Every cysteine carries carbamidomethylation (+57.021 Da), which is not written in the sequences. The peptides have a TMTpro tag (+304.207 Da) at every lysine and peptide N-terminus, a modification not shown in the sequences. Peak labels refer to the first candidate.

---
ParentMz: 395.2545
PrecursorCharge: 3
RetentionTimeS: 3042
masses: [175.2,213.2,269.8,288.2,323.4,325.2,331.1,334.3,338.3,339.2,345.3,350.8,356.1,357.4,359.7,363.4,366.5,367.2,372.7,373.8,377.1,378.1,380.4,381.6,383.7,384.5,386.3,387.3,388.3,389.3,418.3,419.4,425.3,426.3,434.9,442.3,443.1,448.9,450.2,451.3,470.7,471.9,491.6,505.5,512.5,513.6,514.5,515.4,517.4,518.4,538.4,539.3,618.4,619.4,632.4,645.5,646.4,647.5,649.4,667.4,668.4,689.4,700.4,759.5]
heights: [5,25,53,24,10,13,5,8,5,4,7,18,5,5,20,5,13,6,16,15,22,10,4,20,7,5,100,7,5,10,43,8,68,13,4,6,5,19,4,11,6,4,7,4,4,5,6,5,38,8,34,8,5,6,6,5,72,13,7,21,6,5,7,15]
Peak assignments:
ion	m/z
y1 +R	175.2
y2 +L	288.2
y3 +H	425.3
y3^2+	213.2
y4 +I	538.4
y4^2+	269.8
y5 +E	667.4
y5^2+	334.3
b1 +L	418.3
b2 +V	517.4
b3 +E	646.4
b4 +I	759.5
b5^2+ +H	448.9
b6^2+ +L	505.5
y5-18^2+	325.2
a3	618.4
precursor-18^3+	389.3
b1 iso1	419.4
y3 iso1	426.3
b2 iso1	518.4
y4 iso1	539.3
b3 iso1	647.5
y5 iso1	668.4
Best candidate: LVEIHLR (prob. 0.99)
Chemical formula: C48[13C]7H95N13[15N]2O13 | Bonds covered: 6 of 6 | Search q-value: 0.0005 | From protein: Zinc finger protein 318 (ZNF318, Q5VUA4) | Residues: 1746-1752 | Species: Homo sapiens | Neutral mass: 1182.742 Da

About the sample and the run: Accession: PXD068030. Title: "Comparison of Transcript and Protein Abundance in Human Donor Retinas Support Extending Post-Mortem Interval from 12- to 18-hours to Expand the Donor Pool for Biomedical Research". Source species: Homo sapiens. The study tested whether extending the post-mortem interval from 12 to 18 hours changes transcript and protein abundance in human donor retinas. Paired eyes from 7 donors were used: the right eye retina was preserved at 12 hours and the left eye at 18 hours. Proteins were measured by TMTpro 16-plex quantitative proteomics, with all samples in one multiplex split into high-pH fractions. The sample: material: retina (macular punch inferior to fovea); mixed in multiplex: post-mortem interval 12 h and 18 h, 7 donors; fraction: high pH fraction 29% acetonitrile. Digestion was done with trypsin. Setup: Orbitrap Eclipse, CID. MS2 resolution: low (0.5 m/z tolerance).